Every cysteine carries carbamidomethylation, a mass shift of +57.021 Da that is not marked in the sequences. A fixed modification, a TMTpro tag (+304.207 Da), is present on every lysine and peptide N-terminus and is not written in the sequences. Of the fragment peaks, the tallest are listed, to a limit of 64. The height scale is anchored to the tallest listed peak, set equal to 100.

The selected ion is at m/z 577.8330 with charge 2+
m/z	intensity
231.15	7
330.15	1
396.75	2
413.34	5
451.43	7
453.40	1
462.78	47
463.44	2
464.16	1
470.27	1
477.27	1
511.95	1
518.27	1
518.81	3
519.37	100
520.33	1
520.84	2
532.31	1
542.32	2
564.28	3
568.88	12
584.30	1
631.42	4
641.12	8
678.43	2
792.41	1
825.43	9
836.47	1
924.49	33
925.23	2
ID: GMGGAFVLV
Reliability: 0.80
Other candidates: nothing close
Precursor neutral mass: 1153.651 Da
Explained peaks: y2 = 231.15; b5 = 678.43; b6 = 825.43; b7 = 924.49; precursor-H2O^2+ = 568.88

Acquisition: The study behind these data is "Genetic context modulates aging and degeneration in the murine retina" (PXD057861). Sampled organism(s): Mus musculus. Conditions of this sample: material: retina; mixed conditions: nine mouse strains at 4, 12 and 18 months, both sexes, plus pooled carrier channel. Protease used: trypsin. MS/MS on Orbitrap Eclipse, fragmentation by CID. Fragment masses are of low resolution, good to about 0.5 m/z.